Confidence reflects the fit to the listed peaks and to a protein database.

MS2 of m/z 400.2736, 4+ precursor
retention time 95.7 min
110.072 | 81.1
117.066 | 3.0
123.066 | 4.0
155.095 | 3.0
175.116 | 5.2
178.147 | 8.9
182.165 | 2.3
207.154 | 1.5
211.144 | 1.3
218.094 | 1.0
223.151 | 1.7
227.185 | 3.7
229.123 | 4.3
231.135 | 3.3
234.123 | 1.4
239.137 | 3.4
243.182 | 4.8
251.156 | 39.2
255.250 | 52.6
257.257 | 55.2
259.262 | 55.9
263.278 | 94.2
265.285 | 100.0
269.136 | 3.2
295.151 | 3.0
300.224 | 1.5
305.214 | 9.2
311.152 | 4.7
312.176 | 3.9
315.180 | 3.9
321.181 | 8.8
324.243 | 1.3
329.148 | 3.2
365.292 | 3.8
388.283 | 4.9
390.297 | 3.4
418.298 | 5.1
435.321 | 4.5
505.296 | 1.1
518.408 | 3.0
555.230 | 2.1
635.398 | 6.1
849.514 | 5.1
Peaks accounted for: 110.072 = Imm-H, 175.116 = y1, 295.151 = y2-NH3, 305.214 = cleaved tag, 312.176 = y2, 390.297 = a1, 418.298 = b1, 635.398 = y5
Match: (tmtpro)-LK(tmtpro)IPLIHR
Confidence: 0.95
Modifications: a TMTpro tag on the N-terminus and a TMTpro tag on K2
Matched intensity: 19%
Backbone bonds with an ion: 4 of 7
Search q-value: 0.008
Protein's organism: Cricetulus griseus

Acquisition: Species: Cricetulus griseus. Sample conditions: run type: fraction series; strain: CHO-K1 GS; material: cells; extract: tryptic peptides, high pH reversed-phase fraction; fraction: fraction 4. Digestion: trypsin. The peptides were measured on timsTOF Pro.